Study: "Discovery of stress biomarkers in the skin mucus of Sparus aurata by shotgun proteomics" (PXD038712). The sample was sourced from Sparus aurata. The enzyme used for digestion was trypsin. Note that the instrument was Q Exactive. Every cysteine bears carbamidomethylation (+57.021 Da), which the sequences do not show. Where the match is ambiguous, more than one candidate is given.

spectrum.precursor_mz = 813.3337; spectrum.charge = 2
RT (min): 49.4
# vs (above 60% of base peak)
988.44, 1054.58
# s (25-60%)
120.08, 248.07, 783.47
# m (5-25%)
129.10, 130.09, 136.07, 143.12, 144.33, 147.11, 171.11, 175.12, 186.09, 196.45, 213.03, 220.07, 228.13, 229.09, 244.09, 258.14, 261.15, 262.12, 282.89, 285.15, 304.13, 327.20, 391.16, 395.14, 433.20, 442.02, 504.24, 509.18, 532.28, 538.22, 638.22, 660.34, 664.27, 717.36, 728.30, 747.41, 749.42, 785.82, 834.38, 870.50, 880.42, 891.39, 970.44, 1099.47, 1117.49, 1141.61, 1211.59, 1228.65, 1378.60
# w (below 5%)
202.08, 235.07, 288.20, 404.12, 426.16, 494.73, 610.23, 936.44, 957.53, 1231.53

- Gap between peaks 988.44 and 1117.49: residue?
  A gap of 129.05 fits glutamate (E), residue mass 129.04.

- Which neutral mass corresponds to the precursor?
  1624.653 Da, calculated as (m/z − 1.00728) × 2.

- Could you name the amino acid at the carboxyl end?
  That is lysine (K).

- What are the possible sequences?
  - SCFNEPGGICAGDGGK - 90%

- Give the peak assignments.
  120.08: immonium F; 129.10: y1-H2O; 130.09: y1-NH3; 147.11: y1; 220.07: a2; 228.13: internal-GGI; 244.09: internal-NE; 248.07: b2; 261.15: y3; 262.12: internal-FN; 391.16: internal-FNE; 395.14: b3; 404.12: internal-CAGD; 433.20: y5; 494.73: y11²⁺; 504.24: y6; 509.18: b4; 638.22: b5; 664.27: y7; 834.38: y9; 891.39: y10; 970.44: y11-H2O; 988.44: y11; 1099.47: y12-H2O; 1117.49: y12; 1231.53: y13; 1378.60: y14
Likely interfering peptide: GINNSSPSSPPTTVIR, charge 2, m/z 813.93; its peaks: 171.11: b2; 175.12: y1; 285.15: b3; 288.20: y2; 783.47: y7; 870.50: y8; 957.53: y9; 1054.58: y10; 1141.61: y11; 1228.65: y12